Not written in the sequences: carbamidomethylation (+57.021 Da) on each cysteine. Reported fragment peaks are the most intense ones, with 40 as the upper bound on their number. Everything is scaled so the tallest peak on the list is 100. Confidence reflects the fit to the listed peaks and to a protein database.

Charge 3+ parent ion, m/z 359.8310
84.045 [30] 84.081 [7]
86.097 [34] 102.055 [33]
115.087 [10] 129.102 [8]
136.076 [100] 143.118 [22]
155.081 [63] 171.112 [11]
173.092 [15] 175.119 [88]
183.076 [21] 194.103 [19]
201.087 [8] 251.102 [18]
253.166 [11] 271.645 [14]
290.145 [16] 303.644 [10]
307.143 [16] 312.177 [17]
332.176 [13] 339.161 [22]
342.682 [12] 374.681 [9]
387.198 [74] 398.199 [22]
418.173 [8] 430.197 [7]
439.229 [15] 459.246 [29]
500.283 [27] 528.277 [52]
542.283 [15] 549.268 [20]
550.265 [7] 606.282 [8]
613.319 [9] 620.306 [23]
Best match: EAEAAM[+15.9949]FHR [confident, 99%]
Modifications: oxidation on M6; Theoretical neutral mass: 1076.4709 Da; Explained intensity: 37%; Bond coverage: 7 of 8; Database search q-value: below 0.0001; Protein match: Isoform M1 of Pyruvate kinase PKM (Pkm, P52480-2); Neutral mass: 1076.471 Da; Order not shown by the fragments: E1-A2
Marked peaks: 175.119 [y1] | 102.055 [a1] | 84.045 [imm. E-H2O] | 459.246 [y3] | 339.161 [y5^2+] | 183.076 [b2-H2O] | 312.177 [y2] | 173.092 [a2] | 542.283 [y4-CH4SO] | 271.645 [y4-CH4SO^2+] | 342.682 [y6-CH4SO^2+] | 303.644 [y4^2+] | 374.681 [y6^2+] | 613.319 [y5-CH4SO] | 606.282 [y4] | 201.087 [b2] | 430.197 [y7-H2O^2+]

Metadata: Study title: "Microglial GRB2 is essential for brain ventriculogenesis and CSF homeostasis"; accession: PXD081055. The analysed material came from Mus musculus. Digested with trypsin. Tandem mass spectra were obtained on Q Exactive Plus by means of HCD fragmentation.